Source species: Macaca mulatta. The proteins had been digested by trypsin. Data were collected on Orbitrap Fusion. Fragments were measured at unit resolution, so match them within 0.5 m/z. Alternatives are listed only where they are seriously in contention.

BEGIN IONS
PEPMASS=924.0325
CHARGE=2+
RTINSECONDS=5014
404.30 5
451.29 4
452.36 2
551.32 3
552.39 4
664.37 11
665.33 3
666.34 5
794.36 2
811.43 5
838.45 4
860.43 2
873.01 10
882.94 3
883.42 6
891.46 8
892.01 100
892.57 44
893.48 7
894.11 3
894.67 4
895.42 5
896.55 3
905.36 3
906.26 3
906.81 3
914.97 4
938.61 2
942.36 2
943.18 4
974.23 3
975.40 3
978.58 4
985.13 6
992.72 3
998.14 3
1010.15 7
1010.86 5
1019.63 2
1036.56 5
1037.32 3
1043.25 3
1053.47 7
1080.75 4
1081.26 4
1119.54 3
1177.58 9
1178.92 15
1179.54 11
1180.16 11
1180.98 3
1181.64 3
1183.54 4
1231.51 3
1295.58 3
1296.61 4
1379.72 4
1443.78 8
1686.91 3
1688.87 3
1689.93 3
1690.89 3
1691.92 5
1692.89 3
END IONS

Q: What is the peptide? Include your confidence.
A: [TMTpro]-VFLM[Oxidation]IEQNTK[TMTpro] (99%)

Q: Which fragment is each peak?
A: b3 (664.37), y9 (1443.78), b6 (1053.47), y6 (1036.56), b1 (404.30), b4 (811.43), y3 (666.34), y7 (1183.54), b9-17 (1379.72), y2 (552.39), y1 (451.29), precursor-18^2 (914.97), y8 (1296.61), y5-18 (905.36), b7 (1181.64), b2 (551.32), b3+i (665.33), b8 (1295.58)